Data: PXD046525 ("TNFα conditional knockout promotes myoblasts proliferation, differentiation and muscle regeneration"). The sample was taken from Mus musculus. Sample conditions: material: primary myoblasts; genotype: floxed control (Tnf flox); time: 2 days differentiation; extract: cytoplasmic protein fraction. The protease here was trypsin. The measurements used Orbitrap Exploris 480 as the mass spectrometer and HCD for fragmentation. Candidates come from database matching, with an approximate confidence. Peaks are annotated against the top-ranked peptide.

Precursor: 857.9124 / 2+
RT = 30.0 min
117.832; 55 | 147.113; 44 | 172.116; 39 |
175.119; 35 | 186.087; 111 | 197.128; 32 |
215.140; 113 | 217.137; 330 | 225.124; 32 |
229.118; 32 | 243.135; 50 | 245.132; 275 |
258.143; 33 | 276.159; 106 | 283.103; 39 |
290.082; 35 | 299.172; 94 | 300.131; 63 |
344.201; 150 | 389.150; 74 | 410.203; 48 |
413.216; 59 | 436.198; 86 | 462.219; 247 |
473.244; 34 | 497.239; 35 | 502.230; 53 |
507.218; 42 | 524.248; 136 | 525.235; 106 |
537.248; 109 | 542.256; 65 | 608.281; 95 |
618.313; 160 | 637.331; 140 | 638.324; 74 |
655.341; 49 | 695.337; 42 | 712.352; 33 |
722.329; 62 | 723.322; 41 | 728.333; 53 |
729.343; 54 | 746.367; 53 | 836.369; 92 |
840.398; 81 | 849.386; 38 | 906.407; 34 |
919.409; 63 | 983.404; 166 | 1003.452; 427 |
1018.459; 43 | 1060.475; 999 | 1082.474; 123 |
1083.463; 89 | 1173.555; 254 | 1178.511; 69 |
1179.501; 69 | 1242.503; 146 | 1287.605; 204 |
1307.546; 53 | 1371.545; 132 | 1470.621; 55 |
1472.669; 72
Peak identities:
1060.48,y10+
1003.45,y9+
1173.56,y11+
462.22,y4+
1287.61,y12+
618.31,y6+
637.33,b6-H2O+
524.25,b5-H2O+
215.14,a2+
186.09,internal GQ
276.16,y2+
525.24,b5-NH3+
299.17,internal LGQ
1472.67,y14+
542.26,b5+
300.13,internal GQN
413.22,internal LGQN
729.34,y7-NH3+
502.23,y9++
746.37,y7+
728.33,y14-NH3++
243.14,b2+
655.34,b6+
410.20,b4-H2O+
147.11,y1+
695.34,b7-NH3+
849.39,prec-NH3++
906.41,y8+
258.14,y2-H2O+
225.12,b2-H2O+
Top candidate: ELGQNLGPC[Carbamidomethyl]QGVGEEK
Posterior probability: 0.99
Mods: carbamidomethylation on C9
Formula: C70H115N21O27S
Explained intensity: 58%
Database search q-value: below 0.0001
Organism: Mus musculus
Precursor neutral mass: 1713.810 Da